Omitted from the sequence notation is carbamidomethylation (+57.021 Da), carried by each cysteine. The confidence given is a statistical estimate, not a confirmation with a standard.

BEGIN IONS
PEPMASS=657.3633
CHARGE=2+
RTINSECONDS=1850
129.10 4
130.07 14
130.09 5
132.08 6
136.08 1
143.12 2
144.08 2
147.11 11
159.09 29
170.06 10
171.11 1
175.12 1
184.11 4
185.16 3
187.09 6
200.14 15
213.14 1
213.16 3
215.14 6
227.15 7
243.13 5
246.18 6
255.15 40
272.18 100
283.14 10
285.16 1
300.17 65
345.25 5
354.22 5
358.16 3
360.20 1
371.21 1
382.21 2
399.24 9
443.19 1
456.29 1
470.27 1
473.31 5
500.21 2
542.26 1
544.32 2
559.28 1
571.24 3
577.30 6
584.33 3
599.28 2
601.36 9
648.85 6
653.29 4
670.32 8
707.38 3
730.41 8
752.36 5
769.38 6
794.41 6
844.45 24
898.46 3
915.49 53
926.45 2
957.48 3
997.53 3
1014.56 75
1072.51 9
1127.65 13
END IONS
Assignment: WLVANEQQVVK (99%)
PTMs: none | Precursor error: -1.4 ppm | Intensity explained: 69% | Backbone bonds with an ion: 10 of 10 | Protein's organism: Toxoplasma gondii | Neutral mass: 1312.712 Da
Peak annotations: 129.10 y1-H2O, 130.09 y1-NH3, 143.12 internal-VA-CO, 147.11 y1, 159.09 immonium W, 171.11 internal-VA, 185.16 internal-LV-CO, 213.16 internal-LV, 246.18 y2, 272.18 a2, 285.16 internal-VAN, 300.17 b2, 345.25 y3, 399.24 b3, 443.19 internal-ANEQ, 470.27 b4, 473.31 y4, 500.21 internal-NEQQ, 601.36 y5, 648.85 parent-NH3++, 730.41 y6, 844.45 y7, 898.46 y8-NH3, 915.49 y8, 997.53 y9-NH3, 1014.56 y9, 1127.65 y10
Looks chimeric with: LEDYSYALGQR (2+), giving 175.12 y1, 243.13 b2, 358.16 b3, 360.20 y3, 794.41 y7, 957.48 y8, 1072.51 y9

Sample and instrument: The sample material stems from Toxoplasma gondii RH. Recorded for this sample: strain: RH Δku80 TATi; material: tachyzoites; treatment: biotin; dose: 150 µM; time: 24 h; medium: ED1 medium in human foreskin fibroblasts; extract: streptavidin pulldown. Protease for the digest: trypsin. The measurements were made on Q Exactive.